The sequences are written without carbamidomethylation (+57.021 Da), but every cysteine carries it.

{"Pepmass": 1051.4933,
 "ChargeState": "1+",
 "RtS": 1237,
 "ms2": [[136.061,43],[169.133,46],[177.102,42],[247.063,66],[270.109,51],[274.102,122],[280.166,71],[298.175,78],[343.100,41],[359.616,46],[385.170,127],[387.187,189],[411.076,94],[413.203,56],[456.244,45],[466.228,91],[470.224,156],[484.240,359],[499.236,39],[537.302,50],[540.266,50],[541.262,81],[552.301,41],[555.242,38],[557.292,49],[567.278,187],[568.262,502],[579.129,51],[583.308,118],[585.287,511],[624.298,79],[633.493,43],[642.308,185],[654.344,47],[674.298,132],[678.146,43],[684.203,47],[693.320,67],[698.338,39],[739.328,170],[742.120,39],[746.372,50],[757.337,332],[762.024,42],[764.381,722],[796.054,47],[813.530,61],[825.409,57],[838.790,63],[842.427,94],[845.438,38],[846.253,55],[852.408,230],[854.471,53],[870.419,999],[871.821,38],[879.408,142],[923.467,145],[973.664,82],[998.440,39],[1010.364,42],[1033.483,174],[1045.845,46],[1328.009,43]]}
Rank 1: ATDPVTGDLY
Estimated confidence: near certain
Modifications: none
Calculated mass: 1050.4870 Da
Share of listed intensity explained: 74%
Backbone bonds with an ion: 8 of 9
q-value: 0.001
Protein: Teneurin-3 (TENM3, Q9P273)
Residues: 1220-1229
Protein's organism: Homo sapiens
Measured neutral mass: 1050.486 Da
Residues the ladder does not order: A1-T2
Annotation: 274.102 -> int(TGD), 280.166 -> int(PVT-H2O), 298.175 -> int(PVT), 385.170 -> b4+, 387.187 -> int(TGDL), 413.203 -> int(TDPV), 456.244 -> a5+, 466.228 -> b5-H2O+, 470.224 -> int(PVTGD), 484.240 -> b5+, 557.292 -> a6+, 567.278 -> b6-H2O+, 568.262 -> y5+, 583.308 -> int(PVTGDL), 585.287 -> b6+, 624.298 -> b7-H2O+, 642.308 -> b7+, 739.328 -> b8-H2O+, 746.372 -> y7-H2O+, 757.337 -> b8+, 764.381 -> y7+, 842.427 -> a9+, 852.408 -> b9-H2O+, 870.419 -> b9+, 879.408 -> y8+, 1033.483 -> precursor-H2O+

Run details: The specimen is from Homo sapiens. Sample conditions: strain: A375; material: melanoma cells; genotype: wild type; extract: MHC class I immunopeptides (mild acid elution); method: Orbitrap Astral, data dependent acquisition. Prep note: protease digestion skipped. Fragmented by HCD.